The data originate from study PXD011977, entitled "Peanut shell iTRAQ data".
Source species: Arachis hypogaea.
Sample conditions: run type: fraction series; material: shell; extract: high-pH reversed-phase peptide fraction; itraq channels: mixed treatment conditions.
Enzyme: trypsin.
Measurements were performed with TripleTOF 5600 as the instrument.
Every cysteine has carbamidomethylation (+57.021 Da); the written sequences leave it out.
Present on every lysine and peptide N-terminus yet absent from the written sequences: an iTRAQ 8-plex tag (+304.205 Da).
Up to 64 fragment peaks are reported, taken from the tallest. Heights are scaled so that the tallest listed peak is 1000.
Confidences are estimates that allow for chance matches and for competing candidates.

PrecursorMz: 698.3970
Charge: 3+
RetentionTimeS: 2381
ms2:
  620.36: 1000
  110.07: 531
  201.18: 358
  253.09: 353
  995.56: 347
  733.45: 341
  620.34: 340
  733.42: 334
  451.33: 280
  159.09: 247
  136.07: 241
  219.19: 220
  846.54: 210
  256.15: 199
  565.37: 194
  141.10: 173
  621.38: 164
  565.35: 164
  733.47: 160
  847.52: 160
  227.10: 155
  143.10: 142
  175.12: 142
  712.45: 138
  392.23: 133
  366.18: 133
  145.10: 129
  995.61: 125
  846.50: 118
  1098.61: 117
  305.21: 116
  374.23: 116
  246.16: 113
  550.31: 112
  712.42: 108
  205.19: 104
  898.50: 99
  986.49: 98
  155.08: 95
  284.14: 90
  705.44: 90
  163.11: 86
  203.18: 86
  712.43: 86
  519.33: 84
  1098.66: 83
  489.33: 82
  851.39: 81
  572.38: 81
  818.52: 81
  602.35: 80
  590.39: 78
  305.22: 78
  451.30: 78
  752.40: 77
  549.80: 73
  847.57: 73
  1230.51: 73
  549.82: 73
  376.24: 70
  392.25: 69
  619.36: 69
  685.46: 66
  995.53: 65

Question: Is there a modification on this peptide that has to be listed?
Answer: No modifications to list.

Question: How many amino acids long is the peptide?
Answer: Residue count: 12.

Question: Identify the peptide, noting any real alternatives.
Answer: SLDILHDPWFNK [0.99]

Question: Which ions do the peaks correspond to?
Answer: [(451.33, "y1+ +K"), (565.37, "y2+ +N"), (712.43, "y3+ +F"), (898.50, "y4+ +W"), (995.56, "y5+ +P"), (392.25, "b1+ +S"), (620.36, "b3+ +LD"), (733.45, "b4+ +I"), (846.54, "b5+ +L"), (1098.61, "b7+ +HD"), (549.82, "b7++"), (602.35, "b3-H2O+"), (366.18, "int LHD"), (110.07, "imm. H"), (159.09, "imm. W")]

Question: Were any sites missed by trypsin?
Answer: The peptide contains none.

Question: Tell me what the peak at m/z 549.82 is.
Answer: At m/z 549.82: b7++, corresponding to the first 7 residues (SLDILHD), charge 2+.

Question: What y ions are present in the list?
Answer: y1, y2, y3, y4 and y5.